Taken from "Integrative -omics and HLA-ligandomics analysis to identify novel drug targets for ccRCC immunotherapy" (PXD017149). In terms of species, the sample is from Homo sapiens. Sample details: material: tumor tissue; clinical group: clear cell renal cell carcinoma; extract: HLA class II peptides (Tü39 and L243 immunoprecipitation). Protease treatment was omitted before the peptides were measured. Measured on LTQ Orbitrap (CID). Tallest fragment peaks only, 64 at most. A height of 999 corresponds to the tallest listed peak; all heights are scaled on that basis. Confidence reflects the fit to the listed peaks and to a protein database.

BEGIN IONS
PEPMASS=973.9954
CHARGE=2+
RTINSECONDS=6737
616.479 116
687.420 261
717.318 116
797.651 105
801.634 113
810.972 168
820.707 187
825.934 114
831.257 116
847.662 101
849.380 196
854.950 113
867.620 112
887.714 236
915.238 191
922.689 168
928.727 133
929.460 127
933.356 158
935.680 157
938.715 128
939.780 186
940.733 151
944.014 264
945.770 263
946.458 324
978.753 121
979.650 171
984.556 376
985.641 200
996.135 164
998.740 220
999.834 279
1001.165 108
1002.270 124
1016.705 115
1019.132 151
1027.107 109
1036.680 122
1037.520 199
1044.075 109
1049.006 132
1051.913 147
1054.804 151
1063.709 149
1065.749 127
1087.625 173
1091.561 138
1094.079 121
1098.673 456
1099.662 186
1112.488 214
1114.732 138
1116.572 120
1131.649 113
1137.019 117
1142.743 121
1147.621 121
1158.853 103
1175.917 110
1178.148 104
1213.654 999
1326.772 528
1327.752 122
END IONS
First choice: VENDYIDNPSLALTTGPK 90%
Molecular formula: C85H135N21O31 | Mass error: +6.7 ppm | Share of listed intensity explained: 27% | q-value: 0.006 | Protein: Protein sprouty homolog 4 (SPRY4, Q9C004) | Precursor neutral mass: 1945.976 Da
Peak identities: 687.420 (y_7+) | 717.318 (b_6-NH3+) | 849.380 (b_7+) | 984.556 (y_10+) | 1098.673 (y_11+) | 1099.662 (y_11+ 13C) | 1213.654 (y_12+) | 1326.772 (y_13+)